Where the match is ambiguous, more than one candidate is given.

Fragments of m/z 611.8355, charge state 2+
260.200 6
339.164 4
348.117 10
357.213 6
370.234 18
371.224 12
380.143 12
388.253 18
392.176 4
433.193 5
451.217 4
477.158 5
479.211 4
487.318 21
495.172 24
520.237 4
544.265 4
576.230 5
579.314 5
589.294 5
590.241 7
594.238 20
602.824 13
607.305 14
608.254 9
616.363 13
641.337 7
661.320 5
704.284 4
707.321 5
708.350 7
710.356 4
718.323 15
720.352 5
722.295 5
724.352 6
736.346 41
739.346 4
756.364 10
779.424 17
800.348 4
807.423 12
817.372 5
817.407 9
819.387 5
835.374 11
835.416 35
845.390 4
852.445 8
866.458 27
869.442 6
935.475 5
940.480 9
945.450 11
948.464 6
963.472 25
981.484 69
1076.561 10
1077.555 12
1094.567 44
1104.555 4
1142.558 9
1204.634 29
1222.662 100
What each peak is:
y3 388.253
y4 487.318
y5 616.363
y6 779.424
y7 866.458
y8 981.484
y9 1094.567
b3 357.213
b5 607.305
b6 736.346
b7 835.416
b8 963.472
b9 1076.561
y3-NH3 371.224
b5-H2O 589.294
b7-H2O 817.407
a5 579.314
a6 708.350
a7 807.423
a8 935.475
parent-H2O(2+) 602.824
parent 1222.662
int(SYE) 380.143
int(LDSY) 479.211
int(DSYE) 495.172
int(YEVQ) 520.237
b9 iso1 1077.555
Rank 1: KLDSYEVQLK 99%
Backbone bonds with an ion: 9 of 9 | Source protein: C3/C5 convertase (si:ch1073-280e3.1, A0A8C9ZQZ6) | Location: 303-312 | Stretches of unproven order: none

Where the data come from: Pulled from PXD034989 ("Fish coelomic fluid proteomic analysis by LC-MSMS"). The proteins had been digested by trypsin. Spectra from timsTOF Pro.